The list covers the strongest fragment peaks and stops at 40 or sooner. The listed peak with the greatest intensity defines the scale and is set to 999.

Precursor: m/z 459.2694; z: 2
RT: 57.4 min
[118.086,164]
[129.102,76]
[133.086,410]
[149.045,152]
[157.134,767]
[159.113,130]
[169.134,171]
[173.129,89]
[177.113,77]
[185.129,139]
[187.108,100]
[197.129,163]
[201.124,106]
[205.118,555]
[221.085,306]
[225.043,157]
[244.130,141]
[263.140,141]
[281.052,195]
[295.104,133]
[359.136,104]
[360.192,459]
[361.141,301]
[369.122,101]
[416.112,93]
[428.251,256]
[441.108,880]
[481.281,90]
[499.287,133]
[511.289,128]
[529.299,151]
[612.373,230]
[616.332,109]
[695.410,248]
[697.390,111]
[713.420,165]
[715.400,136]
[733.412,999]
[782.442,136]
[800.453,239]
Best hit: ALDKALTSV
Probability: 0.99
Alternative assignments: none in contention
Elemental formula: C40H72N10O14 | Error: +1.4 ppm | Explained intensity: 49% | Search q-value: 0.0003
Peak annotations:
118.086: y1
205.118: y2
733.412: y7
185.129: b2
428.251: b4
499.287: b5
612.373: b6
713.420: b7
800.453: b8
187.108: y2-H2O
715.400: y7-H2O
481.281: b5-H2O
695.410: b7-H2O
782.442: b8-H2O
157.134: a2
244.130: internal-DK

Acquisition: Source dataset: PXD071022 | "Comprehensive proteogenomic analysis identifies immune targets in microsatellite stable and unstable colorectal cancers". Taxon: Homo sapiens. Sample preparation did not include digestion with a protease. MS used: Orbitrap Ascend.